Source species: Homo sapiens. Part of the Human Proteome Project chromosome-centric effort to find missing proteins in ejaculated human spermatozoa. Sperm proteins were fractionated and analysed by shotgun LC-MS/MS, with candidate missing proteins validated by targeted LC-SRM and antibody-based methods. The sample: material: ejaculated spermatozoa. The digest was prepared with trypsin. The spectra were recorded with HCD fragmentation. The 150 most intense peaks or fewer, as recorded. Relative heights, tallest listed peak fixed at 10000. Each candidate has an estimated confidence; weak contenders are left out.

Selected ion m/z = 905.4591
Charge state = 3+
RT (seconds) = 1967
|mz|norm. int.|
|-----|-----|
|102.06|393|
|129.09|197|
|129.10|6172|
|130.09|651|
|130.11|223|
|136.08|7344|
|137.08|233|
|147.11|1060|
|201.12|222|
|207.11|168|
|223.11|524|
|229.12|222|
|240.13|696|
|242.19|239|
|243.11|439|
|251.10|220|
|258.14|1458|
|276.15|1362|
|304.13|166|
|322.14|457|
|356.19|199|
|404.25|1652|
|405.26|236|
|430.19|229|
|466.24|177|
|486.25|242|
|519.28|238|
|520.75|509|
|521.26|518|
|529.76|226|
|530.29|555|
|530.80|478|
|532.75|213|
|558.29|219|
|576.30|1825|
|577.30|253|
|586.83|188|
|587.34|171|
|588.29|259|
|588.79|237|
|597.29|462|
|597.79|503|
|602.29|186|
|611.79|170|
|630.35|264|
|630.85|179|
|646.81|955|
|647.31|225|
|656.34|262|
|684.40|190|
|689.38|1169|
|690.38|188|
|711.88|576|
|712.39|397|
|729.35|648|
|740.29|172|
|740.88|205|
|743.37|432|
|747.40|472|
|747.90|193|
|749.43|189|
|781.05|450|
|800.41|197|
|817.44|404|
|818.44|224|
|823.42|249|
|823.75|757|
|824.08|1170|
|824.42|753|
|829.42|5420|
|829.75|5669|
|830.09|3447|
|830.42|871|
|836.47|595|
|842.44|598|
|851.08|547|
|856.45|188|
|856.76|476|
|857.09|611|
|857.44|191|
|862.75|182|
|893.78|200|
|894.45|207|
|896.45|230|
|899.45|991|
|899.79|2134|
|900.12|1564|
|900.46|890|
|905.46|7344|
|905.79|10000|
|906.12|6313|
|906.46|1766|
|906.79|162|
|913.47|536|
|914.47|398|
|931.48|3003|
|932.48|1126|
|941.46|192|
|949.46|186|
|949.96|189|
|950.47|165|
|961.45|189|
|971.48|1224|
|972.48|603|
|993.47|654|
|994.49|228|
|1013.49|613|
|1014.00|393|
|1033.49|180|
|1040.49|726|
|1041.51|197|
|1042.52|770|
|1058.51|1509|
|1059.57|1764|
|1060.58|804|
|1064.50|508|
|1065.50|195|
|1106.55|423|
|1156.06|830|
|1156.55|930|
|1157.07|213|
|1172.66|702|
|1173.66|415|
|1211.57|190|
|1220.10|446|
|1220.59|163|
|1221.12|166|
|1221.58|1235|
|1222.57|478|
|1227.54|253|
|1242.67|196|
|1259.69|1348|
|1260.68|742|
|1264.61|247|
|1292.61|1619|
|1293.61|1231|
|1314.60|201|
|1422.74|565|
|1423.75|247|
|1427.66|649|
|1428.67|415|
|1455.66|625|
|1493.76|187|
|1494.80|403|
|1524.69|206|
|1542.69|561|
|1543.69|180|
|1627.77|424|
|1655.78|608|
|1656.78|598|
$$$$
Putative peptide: IDTRNELESYAYSLKNQIGDKEK
P(correct): 0.99
Precursor mass error: -0.2 ppm
Share of listed intensity explained: 85%
From protein: Endoplasmic reticulum chaperone BiP (HSPA5, P11021)
Organism: Homo sapiens
Measured neutral mass: 2713.355 Da
What each peak is: imm. E at 102.06 | y1-H2O at 129.10 | y1-NH3 at 130.09 | y1-H2O 13C at 130.11 | imm. Y at 136.08 | imm. Y 13C at 137.08 | y1 at 147.11 | a2 at 201.12 | internal SY-CO at 223.11 | b2 at 229.12 | internal LK at 242.19 | internal NQ at 243.11 | internal SY at 251.10 | y2-H2O at 258.14 | y2 at 276.15 | internal SYA-H2O at 304.13 | internal SYA at 322.14 | internal NQI at 356.19 | y3 at 404.25 | internal GDKE at 430.19 | y8^2 at 466.24 | y4 at 519.28 | b9-H2O^2 at 520.75 | b9-H2O^2 13C at 521.26 | b9^2 at 529.76 | y9^2 at 530.29 | y9^2 13C at 530.80 | y5-H2O at 558.29 | y5 at 576.30 | y5 13C at 577.30 | y10^2 at 586.83 | y10^2 13C at 587.34 | b10-H2O^2 at 602.29 | y11^2 at 630.35 | y11^2 13C at 630.85 | b11^2 at 646.81 | b11^2 13C at 647.31 | y6 at 689.38 | y6 13C at 690.38 | y12^2 at 711.88 | y12^2 13C at 712.39 | b6 at 729.35 | y13^2 at 747.40 | y13^2 13C at 747.90 | y7-NH3 at 800.41 | y7 at 817.44 | y7 13C at 818.44 | y21^3 at 829.42 | y21^3 13C at 829.75 | y21^3 13C2 at 830.09 | y21^3 13C3 at 830.42 | b7 at 842.44 | precursor-H2O^3 at 899.45 | precursor-NH3^3 at 899.79 | precursor-NH3^3 13C at 900.12 | precursor-NH3^3 13C2 at 900.46 | precursor^3 at 905.46 | precursor^3 13C at 905.79 | precursor^3 13C2 at 906.12 | precursor^3 13C3 at 906.46 | y8-H2O at 913.47 | y8-H2O 13C at 914.47 | y8 at 931.48 | y8 13C at 932.48 | b16^2 at 949.46 | b16^2 13C at 949.96 | b16^2 13C2 at 950.47 | b8 at 971.48 | b8 13C at 972.48 | b17^2 at 1013.49 | b17^2 13C at 1014.00 | b9-H2O at 1040.49 | b9 at 1058.51 | y9 at 1059.57 | y9 13C at 1060.58 | y19-NH3^2 at 1106.55 | b20^2 at 1156.06 | y10 at 1172.66 | y10 13C at 1173.66 | b21-NH3^2 at 1211.57 | b21^2 at 1220.10 | b21^2 13C at 1220.59 | b10 at 1221.58 | b10 13C at 1222.57 | y11-NH3 at 1242.67 | y11 at 1259.69 | y11 13C at 1260.68 | a11 at 1264.61 | b11 at 1292.61 | b11 13C at 1293.61 | y12 at 1422.74 | y12 13C at 1423.75 | b12 at 1455.66 | b13-H2O at 1524.69 | b13 at 1542.69 | b13 13C at 1543.69 | b14 at 1655.78 | b14 13C at 1656.78